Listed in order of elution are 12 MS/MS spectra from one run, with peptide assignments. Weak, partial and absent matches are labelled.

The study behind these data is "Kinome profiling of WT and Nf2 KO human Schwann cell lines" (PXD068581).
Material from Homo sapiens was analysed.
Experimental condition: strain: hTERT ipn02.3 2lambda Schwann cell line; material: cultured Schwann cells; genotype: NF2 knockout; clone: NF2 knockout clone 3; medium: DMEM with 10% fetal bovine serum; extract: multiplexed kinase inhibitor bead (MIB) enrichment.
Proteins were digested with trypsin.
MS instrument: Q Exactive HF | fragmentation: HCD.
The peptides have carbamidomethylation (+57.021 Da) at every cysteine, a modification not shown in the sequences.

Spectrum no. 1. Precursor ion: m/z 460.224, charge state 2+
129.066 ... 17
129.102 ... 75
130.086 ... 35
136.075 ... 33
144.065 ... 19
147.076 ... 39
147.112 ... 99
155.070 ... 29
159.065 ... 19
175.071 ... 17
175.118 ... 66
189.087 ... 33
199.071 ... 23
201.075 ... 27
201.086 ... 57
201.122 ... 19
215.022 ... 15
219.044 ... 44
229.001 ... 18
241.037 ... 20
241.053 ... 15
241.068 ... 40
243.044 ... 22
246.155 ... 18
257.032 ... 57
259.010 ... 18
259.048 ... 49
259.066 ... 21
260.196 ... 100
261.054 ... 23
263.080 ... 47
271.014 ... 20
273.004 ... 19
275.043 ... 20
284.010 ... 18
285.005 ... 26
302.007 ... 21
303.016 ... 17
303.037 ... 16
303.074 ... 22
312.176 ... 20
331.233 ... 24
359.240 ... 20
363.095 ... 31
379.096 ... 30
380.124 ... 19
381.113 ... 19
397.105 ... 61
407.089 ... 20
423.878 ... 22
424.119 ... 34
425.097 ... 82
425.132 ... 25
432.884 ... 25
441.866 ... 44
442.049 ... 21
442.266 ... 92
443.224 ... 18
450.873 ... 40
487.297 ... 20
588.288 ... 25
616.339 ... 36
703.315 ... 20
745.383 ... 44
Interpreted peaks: 175.12 is y1, 745.38 is y6, 147.08 is a2, 616.34 is y5, 487.30 is y4, 359.24 is y3, 246.16 is y2, 175.07 is b2
First choice: SSEEQLAR (0.90)
PTMs: none
Calculated mass: 918.4407 Da
Share of listed intensity explained: 13%
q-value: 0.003
Protein's organism: Homo sapiens
Precursor neutral mass: 918.433 Da
Termini: one end was not made by the enzyme

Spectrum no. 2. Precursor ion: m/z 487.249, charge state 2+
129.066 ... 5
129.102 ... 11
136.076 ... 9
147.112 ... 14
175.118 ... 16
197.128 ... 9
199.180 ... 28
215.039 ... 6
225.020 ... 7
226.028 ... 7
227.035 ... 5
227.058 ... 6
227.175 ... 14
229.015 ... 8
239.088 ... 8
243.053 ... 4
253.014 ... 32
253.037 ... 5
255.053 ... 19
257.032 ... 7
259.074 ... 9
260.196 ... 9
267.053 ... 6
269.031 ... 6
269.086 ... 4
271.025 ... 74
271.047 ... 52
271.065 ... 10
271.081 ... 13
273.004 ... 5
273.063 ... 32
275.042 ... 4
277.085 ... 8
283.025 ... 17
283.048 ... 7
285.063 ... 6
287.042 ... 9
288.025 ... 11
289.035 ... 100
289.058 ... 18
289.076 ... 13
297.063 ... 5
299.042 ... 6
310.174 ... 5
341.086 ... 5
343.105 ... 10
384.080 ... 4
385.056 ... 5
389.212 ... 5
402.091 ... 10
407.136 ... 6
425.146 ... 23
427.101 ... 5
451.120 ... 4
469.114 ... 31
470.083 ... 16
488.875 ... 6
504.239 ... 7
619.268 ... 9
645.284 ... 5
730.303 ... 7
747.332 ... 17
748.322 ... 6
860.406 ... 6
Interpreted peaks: 199.18 is a2, 747.33 is y6, 175.12 is y1, 227.18 is b2, 619.27 is y5, 730.30 is y6-NH3, 504.24 is y4, 860.41 is y7, 389.21 is y3
First choice: LLQDDVDR (0.90)
PTMs: none
Calculated mass: 972.4876 Da
Share of listed intensity explained: 13%
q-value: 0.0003
Protein's organism: Homo sapiens
Precursor neutral mass: 972.483 Da
Termini: one end was not made by the enzyme

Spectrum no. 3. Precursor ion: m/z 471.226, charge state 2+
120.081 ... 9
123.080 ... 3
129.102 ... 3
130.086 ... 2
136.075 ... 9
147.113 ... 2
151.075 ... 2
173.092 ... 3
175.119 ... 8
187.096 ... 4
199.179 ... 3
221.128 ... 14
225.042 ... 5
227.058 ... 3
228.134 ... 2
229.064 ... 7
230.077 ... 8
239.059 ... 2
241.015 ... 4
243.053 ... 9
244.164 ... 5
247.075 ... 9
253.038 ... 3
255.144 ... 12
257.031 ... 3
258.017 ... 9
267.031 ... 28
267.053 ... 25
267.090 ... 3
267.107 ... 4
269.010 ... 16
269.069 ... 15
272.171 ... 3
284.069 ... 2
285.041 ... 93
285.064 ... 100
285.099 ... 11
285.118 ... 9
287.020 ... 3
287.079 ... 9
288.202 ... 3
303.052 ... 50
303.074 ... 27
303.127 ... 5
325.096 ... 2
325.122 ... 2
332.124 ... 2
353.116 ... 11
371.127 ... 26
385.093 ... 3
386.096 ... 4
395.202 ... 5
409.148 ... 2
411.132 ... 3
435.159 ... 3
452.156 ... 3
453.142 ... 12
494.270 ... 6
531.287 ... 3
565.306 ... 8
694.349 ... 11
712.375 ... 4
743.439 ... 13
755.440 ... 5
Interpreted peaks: nothing assigned
First choice: no reliable match
Precursor neutral mass: 940.437 Da

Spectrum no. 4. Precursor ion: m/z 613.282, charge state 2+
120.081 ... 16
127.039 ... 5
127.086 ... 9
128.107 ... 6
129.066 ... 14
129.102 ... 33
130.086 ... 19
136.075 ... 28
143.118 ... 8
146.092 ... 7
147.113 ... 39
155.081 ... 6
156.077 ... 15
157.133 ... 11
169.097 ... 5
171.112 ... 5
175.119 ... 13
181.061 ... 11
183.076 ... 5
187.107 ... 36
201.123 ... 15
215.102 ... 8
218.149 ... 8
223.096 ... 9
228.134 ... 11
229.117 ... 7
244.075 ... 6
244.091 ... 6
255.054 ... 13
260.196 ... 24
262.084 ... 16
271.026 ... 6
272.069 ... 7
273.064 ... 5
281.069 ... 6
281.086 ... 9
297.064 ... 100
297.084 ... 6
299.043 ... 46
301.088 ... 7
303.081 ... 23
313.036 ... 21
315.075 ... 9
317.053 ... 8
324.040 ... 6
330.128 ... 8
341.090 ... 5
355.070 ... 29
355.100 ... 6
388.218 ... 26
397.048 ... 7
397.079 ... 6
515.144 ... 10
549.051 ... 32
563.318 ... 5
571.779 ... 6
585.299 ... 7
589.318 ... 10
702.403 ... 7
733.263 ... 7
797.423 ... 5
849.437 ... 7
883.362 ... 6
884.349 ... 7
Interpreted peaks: 147.11 is y1, 129.10 is y1-H2O, 260.20 is y2, 130.09 is y1-NH3, 589.32 is y5, 702.40 is y6, 849.44 is y7, 733.26 is b6-H2O, 272.07 is b2-NH3
First choice: QCSM[+15.9949]LDVDLK via the M+1 peak (0.90)
PTMs: oxidation on M4
Calculated mass: 1223.5526 Da
Share of listed intensity explained: 17%
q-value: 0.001
Protein's organism: Homo sapiens
Precursor neutral mass: 1224.549 Da (M+1 peak)

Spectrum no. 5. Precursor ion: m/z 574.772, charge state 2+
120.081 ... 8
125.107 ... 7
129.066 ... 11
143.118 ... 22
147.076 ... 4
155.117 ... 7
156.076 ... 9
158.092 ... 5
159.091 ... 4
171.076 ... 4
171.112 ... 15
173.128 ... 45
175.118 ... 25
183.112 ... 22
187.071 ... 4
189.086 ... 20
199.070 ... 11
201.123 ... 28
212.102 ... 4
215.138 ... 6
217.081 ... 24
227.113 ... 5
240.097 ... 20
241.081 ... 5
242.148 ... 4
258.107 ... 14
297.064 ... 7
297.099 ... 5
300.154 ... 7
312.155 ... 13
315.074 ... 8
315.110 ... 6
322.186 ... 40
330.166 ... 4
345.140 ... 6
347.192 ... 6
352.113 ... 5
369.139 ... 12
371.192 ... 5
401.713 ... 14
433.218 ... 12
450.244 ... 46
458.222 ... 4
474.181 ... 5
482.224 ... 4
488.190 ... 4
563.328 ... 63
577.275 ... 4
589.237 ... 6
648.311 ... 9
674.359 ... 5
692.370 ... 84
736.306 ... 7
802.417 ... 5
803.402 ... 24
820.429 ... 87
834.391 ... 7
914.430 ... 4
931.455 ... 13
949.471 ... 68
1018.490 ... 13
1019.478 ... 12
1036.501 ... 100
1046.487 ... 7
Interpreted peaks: 143.12 is a2, 171.11 is b2, 156.08 is y1, 120.08 is imm. F, 300.15 is b3, 736.31 is y6, 589.24 is y5, 227.11 is y2, 488.19 is y4
First choice: AVEIFTTCAH (0.90)
PTMs: only the fixed ones
Calculated mass: 1147.5332 Da
Share of listed intensity explained: 8%
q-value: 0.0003
Protein's organism: Homo sapiens
Precursor neutral mass: 1147.529 Da
Termini: one end was not made by the enzyme

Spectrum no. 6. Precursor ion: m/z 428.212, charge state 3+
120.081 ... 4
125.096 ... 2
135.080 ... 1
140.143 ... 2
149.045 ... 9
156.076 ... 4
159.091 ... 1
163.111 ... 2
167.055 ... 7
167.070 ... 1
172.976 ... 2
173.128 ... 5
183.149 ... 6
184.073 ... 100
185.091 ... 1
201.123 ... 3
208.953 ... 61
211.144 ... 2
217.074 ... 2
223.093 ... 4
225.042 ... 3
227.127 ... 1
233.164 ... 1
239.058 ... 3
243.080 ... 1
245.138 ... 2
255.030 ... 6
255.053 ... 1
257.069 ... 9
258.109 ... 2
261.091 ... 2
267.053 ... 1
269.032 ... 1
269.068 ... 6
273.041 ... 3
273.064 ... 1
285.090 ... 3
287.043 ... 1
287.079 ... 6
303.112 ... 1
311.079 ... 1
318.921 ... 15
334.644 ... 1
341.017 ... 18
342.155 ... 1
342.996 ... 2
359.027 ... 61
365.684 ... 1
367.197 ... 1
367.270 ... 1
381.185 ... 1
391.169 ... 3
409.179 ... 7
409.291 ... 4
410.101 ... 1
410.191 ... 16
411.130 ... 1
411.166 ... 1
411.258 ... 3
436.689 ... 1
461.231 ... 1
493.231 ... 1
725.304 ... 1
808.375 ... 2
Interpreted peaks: 173.13 is a2, 156.08 is y1, 120.08 is imm. F, 411.26 is b4, 201.12 is b2, 808.38 is y7-CH4SO, 303.11 is y2, 461.23 is y8-CH4SO++, 493.23 is y8++, 334.64 is y5++, 725.30 is y6, 436.69 is y7++
First choice: ISPLFGHLDM[+15.9949]H (0.85) / none of these (0.15)
PTMs: oxidation on M10
Calculated mass: 1281.6176 Da
Share of listed intensity explained: 7%
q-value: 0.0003
Protein's organism: Homo sapiens
Precursor neutral mass: 1281.614 Da
Termini: one end was not made by the enzyme

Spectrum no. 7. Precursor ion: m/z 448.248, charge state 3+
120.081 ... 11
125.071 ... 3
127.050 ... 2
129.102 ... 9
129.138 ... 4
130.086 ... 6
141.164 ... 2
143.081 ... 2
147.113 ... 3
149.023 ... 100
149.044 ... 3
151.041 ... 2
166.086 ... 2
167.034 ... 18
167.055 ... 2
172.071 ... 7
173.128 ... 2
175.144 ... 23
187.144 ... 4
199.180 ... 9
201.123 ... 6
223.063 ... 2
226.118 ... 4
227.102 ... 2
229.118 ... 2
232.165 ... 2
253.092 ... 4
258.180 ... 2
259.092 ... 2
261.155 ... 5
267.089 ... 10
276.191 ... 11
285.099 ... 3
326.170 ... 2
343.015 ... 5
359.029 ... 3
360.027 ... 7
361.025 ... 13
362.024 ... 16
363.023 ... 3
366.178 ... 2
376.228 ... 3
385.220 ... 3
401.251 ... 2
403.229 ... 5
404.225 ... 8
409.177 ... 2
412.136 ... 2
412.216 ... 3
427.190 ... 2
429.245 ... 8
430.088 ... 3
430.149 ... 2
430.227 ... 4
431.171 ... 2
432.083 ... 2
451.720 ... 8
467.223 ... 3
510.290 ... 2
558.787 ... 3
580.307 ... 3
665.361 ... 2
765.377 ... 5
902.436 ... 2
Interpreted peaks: 120.08 is imm. F, 199.18 is a2, 129.10 is y1-H2O, 451.72 is y7++, 130.09 is y1-NH3, 261.16 is y2, 765.38 is y6, 147.11 is y1, 558.79 is y9++, 902.44 is y7
First choice: IITLHDIFENK (0.80) / none of these (0.20)
Precursor neutral mass: 1341.722 Da

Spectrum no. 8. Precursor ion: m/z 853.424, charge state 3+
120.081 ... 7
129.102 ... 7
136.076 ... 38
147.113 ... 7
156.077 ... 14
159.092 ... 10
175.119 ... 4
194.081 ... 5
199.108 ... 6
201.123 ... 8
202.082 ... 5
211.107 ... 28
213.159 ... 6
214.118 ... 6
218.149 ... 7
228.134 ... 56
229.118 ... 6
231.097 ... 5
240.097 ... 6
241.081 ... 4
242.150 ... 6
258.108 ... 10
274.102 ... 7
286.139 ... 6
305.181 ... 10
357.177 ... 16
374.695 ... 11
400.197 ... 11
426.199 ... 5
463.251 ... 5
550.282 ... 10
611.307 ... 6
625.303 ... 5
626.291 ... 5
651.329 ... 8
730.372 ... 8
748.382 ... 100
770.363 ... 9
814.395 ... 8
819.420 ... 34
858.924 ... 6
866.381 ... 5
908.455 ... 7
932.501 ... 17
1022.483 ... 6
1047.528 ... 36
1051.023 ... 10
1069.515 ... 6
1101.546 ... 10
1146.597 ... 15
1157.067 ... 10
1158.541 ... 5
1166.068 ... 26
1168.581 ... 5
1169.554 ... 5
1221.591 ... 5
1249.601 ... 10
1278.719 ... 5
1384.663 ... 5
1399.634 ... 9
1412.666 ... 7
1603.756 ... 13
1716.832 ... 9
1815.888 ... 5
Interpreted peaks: nothing assigned
First choice: unidentified
Precursor neutral mass: 2557.250 Da

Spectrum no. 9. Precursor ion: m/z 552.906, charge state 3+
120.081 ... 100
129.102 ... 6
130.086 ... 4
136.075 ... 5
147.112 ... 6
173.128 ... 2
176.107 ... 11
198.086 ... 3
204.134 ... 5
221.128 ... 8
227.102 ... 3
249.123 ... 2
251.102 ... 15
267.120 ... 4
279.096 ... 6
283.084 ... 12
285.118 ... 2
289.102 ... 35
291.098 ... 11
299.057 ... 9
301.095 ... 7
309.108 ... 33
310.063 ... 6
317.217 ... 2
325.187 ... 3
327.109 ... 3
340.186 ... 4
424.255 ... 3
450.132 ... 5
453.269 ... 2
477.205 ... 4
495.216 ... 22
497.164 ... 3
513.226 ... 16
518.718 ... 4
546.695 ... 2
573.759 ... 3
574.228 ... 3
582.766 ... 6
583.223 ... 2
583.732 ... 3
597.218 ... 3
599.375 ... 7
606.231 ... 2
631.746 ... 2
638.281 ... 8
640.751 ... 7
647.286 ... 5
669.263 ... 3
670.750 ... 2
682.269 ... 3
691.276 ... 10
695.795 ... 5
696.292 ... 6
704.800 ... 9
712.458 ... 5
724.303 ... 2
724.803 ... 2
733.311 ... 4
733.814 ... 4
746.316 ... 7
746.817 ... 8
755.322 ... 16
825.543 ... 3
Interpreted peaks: 120.08 is imm. F, 755.32 is y12++, 704.80 is y11++, 638.28 is y10-H2O++, 746.82 is y12-H2O++ M+1, 221.13 is a2, 746.32 is y12-H2O++, 129.10 is y1-H2O, 582.77 is y9++, 147.11 is y1, 696.29 is y11-NH3++, 647.29 is y10++, 136.08 is imm. Y, 204.13 is y2, 695.80 is y11-H2O++, 130.09 is y1-NH3, 573.76 is y9-H2O++, 249.12 is b2, 317.22 is y3
First choice: FTDEYQLFEELGK with a calcium ion in place of two protons (+37.947 Da); the site is not settled (0.90)
Protein's organism: Homo sapiens
Precursor neutral mass: 1655.696 Da

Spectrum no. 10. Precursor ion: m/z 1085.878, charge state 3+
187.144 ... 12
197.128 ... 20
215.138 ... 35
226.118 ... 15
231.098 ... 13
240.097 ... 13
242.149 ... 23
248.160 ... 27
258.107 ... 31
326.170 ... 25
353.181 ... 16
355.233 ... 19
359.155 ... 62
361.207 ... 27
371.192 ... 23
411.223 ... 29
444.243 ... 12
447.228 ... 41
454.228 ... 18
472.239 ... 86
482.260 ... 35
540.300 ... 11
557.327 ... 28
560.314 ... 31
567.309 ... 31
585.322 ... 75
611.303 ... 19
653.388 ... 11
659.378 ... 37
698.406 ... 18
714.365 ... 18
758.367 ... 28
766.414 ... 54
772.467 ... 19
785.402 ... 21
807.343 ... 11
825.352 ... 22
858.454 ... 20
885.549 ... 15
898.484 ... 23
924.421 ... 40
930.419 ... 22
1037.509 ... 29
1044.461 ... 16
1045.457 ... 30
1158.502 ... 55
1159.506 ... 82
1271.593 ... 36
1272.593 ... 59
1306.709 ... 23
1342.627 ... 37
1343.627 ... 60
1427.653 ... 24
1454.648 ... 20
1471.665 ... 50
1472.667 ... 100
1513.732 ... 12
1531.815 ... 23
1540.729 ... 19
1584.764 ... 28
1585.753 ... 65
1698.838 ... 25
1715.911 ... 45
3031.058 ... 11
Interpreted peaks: 766.41 is y14++, 1715.91 is y16, 447.23 is y4, 924.42 is b9, 659.38 is y6, 560.31 is y5, 1037.51 is b10, 326.17 is internal DLP, 1427.65 is b14, 1306.71 is y12, 1531.82 is y14, 825.35 is b8, 858.45 is y16++, 1540.73 is b15, 772.47 is y7, 885.55 is y8, 807.34 is b8-H2O
First choice: HSMGPDTVVITSSDLPSPQGSNYLIVLGSQR (0.90)
PTMs: none
Calculated mass: 3254.6241 Da
Share of listed intensity explained: 24%
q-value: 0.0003
Protein's organism: Homo sapiens
Precursor neutral mass: 3254.612 Da
Termini: one end was not made by the enzyme

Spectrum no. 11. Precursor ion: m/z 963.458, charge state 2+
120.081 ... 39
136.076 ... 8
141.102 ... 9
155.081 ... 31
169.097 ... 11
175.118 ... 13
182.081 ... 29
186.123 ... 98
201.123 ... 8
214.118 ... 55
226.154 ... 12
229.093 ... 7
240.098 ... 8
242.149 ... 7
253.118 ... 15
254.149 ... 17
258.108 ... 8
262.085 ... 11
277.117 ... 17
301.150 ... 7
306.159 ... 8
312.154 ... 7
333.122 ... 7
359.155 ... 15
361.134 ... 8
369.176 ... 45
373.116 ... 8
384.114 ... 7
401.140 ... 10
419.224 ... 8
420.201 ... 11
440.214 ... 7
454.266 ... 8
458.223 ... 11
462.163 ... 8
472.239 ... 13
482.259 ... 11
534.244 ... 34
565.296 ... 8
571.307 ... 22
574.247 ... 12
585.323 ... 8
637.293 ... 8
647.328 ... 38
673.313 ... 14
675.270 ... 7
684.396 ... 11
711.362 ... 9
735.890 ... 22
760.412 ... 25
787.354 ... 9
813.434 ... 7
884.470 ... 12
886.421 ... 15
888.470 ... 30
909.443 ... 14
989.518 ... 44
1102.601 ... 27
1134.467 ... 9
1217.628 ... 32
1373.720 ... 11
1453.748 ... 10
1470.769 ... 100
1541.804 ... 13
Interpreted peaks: 120.08 is imm. F, 182.08 is y1, 571.31 is b5, 253.12 is y2, 884.47 is b8, 458.22 is b4, 684.40 is b6, 136.08 is imm. Y, 201.12 is b2, 440.21 is b4-H2O, 312.15 is b3-H2O, 813.43 is b7
First choice: VTEQLIEAINNGDFEAY (0.98)
PTMs: none
Calculated mass: 1924.9054 Da
Share of listed intensity explained: 15%
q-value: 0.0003
Protein's organism: Homo sapiens
Precursor neutral mass: 1924.901 Da
Termini: one end was not made by the enzyme

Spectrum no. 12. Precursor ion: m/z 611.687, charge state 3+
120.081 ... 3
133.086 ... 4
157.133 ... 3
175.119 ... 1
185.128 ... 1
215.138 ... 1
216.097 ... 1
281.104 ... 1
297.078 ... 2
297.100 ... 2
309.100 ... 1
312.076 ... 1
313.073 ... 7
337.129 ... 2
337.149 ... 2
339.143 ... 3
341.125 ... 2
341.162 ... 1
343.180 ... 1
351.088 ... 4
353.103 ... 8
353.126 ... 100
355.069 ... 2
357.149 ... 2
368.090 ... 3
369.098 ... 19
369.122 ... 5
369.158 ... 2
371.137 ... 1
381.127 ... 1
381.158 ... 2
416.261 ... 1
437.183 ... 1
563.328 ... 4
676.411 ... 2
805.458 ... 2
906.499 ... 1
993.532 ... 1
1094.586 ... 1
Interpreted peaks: 563.33 is y4, 120.08 is imm. F, 157.13 is a2, 676.41 is y5, 805.46 is y6, 185.13 is b2, 1094.59 is y9, 175.12 is y1, 993.53 is y8, 906.50 is y7, 416.26 is y3
First choice: ALNTILLTSTELFQLR (0.90)
PTMs: none
Calculated mass: 1832.0407 Da
Share of listed intensity explained: 10%
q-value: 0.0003
Protein's organism: Homo sapiens
Precursor neutral mass: 1832.039 Da
Termini: one end was not made by the enzyme